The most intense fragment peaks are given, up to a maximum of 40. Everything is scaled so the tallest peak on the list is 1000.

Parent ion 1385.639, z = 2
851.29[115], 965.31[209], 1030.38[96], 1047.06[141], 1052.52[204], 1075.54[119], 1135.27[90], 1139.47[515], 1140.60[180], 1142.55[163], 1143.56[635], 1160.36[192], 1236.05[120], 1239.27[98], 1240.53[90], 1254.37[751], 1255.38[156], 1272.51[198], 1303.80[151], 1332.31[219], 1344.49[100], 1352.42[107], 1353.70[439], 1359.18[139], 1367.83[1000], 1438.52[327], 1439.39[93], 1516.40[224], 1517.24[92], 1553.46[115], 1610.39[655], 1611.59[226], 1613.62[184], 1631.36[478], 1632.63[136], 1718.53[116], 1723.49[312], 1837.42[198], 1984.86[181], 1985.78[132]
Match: LLEDGE[Methyl]DFNLGDALDSSNSM[Oxidation]QTIQK
How sure: tentative
Also possible: LLE[Methyl]DGEDFNLGDALDSSNSM[Oxidation]QTIQK - speculative; LLEDGED[Methyl]FNLGDALDSSNSM[Oxidation]QTIQK - speculative; LLED[Methyl]GEDFNLGDALDSSNSM[Oxidation]QTIQK - speculative
The site of the modification is ambiguous.
Protein: Keratin, type I cytoskeletal 18 (KRT18, P05783); Location: 383-407; Precursor neutral mass: 2769.263 Da
Ion assignments (first sequence):
851.29[115] (y7), 965.31[209] (y8), 1030.38[96] (b9-NH3), 1047.06[141] (b9), 1052.52[204] (y9), 1075.54[119] (unknown), 1135.27[90] (unknown), 1139.47[515] (y10), 1140.60[180] (y10 iso1), 1142.55[163] (b10-H2O), 1143.56[635] (unknown), 1160.36[192] (b10), 1236.05[120] (unknown), 1239.27[98] (unknown), 1240.53[90] (unknown), 1254.37[751] (y11), 1255.38[156] (y11 iso1), 1272.51[198] (y23^2+), 1303.80[151] (unknown), 1332.31[219] (b12), 1344.49[100] (unknown), 1352.42[107] (unknown), 1353.70[439] (unknown), 1359.18[139] (unknown), 1367.83[1000] (y12), 1438.52[327] (y13), 1439.39[93] (y13 iso1), 1516.40[224] (b14), 1517.24[92] (b14 iso1), 1553.46[115] (y14), 1610.39[655] (y15), 1611.59[226] (y15 iso1), 1613.62[184] (b15-H2O), 1631.36[478] (b15), 1632.63[136] (unknown), 1718.53[116] (b16), 1723.49[312] (y16), 1837.42[198] (unknown), 1984.86[181] (y18), 1985.78[132] (y18 iso1)

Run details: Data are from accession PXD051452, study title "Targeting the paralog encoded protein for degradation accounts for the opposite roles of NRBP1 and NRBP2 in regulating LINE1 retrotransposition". The sample was sourced from Homo sapiens. The study asks how the paralogous pseudokinases NRBP1 and NRBP2 regulate LINE1 retrotransposition. Endogenous NRBP1/2 was immunoprecipitated from MCF-7 cells with an antibody recognising both proteins and compared with a normal rabbit IgG control, in three replicates, to define the interactome. The sample: strain: MCF-7; material: cells; extract: immunoprecipitate, in-gel trypsin digest. Peptides were produced with trypsin as the protease. Low-resolution MS/MS; allow 0.5 m/z on fragment masses.